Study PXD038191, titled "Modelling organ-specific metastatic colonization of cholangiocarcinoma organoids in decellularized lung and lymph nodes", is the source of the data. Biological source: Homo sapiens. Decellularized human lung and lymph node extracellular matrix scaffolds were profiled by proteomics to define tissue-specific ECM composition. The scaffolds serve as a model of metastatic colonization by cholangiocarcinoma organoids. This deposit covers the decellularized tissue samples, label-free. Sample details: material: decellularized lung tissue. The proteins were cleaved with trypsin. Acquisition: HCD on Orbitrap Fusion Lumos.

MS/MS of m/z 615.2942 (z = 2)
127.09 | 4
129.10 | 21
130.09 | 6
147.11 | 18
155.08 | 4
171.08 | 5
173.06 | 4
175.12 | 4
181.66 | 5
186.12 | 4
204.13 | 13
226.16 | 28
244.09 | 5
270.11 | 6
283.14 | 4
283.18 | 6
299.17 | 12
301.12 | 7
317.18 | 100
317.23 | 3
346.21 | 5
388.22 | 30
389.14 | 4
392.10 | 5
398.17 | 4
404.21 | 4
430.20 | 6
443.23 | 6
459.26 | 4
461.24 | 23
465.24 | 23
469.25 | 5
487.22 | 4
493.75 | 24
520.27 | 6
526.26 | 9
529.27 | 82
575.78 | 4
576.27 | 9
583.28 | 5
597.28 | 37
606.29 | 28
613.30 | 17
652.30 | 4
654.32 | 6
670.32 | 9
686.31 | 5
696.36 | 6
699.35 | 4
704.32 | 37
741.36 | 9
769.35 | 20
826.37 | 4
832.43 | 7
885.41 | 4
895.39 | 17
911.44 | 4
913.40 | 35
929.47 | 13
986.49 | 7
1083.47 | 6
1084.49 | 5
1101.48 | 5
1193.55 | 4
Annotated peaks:
147.11: y1
204.13: y2
317.18: y3
404.21: y4
461.24: y5
576.27: y6
704.32: y8
832.43: y9
929.47: y10
465.24: y10++
986.49: y11
493.75: y11++
529.27: y12++
173.06: b2
244.09: b3
301.12: b4
398.17: b5
526.26: b6
583.28: b7
654.32: b8
769.35: b9
826.37: b10
913.40: b11
1083.47: b13
129.10: y1-H2O
130.09: y1-NH3
186.12: y2-H2O
299.17: y3-H2O
443.23: y5-H2O
686.31: y8-H2O
520.27: y12-H2O++
283.14: b7-H2O++
895.39: b11-H2O
741.36: a9
885.41: a11
606.29: precursor-H2O++
127.09: internal-GP-CO
155.08: internal-GP
171.08: internal-P[Oxidation]G
226.16: internal-PK
283.18: internal-GPK
469.25: internal-PKGAD
Likeliest peptide: GDAGPKGADGSP[Oxidation]GK (high)
Calculated mass: 1228.5684 Da
Intensity explained: 79%
Backbone bonds with an ion: 12 of 13
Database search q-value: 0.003
Protein's organism: Homo sapiens
Residues whose order the peaks leave open: G1-D2